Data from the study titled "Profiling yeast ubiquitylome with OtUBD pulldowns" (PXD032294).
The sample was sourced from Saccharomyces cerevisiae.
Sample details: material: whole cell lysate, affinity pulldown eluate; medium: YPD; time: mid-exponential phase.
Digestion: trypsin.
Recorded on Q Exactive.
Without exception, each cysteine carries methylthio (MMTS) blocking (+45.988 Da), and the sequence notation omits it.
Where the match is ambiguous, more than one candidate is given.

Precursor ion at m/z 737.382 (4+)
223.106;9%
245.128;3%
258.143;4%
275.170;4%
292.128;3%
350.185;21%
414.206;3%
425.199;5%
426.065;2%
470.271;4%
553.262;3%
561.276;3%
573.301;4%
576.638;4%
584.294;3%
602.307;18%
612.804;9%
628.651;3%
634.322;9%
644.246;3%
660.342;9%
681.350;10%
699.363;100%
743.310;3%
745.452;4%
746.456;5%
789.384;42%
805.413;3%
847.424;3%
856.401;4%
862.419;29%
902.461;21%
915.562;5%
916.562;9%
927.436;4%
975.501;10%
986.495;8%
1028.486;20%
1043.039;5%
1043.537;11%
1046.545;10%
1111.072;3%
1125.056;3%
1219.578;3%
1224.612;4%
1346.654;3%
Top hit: RQEFVEIKDIVDHTW[Trp->Kynurenin]ALYPPTEQK
Match confidence: 85%
Theoretical neutral mass: 2945.4923 Da
Matched intensity: 76%
Backbone bonds with an ion: 13 of 23
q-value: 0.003
Species: Saccharomyces cerevisiae
Measured neutral mass: 2945.499 Da
Ion assignments:
223.106;9% [n/a]
245.128;3% [n/a]
258.143;4% [y2-NH3+]
275.170;4% [y2+]
292.128;3% [int TW[Trp->Kynurenin]]
350.185;21% [y6++]
414.206;3% [b3+]
425.199;5% [int PPTE]
426.065;2% [n/a]
470.271;4% [n/a]
553.262;3% [int PPTEQ]
561.276;3% [b4+]
573.301;4% [b9++]
576.638;4% [n/a]
584.294;3% [y5-H2O+]
602.307;18% [y5+]
612.804;9% [n/a]
628.651;3% [n/a]
634.322;9% [b15+++]
644.246;3% [n/a]
660.342;9% [b5+]
681.350;10% [y6-H2O+]
699.363;100% [y6+]
743.310;3% [n/a]
745.452;4% [n/a]
746.456;5% [n/a]
789.384;42% [b6+]
805.413;3% [b13++]
847.424;3% [b14-NH3++]
856.401;4% [n/a]
862.419;29% [y7+]
902.461;21% [b7+]
915.562;5% [n/a]
916.562;9% [n/a]
927.436;4% [n/a]
975.501;10% [y8+]
986.495;8% [b16++]
1028.486;20% [n/a]
1043.039;5% [b17++]
1043.537;11% [b17++ M+1]
1046.545;10% [y9+]
1111.072;3% [n/a]
1125.056;3% [n/a]
1219.578;3% [y10-NH3+]
1224.612;4% [n/a]
1346.654;3% [n/a]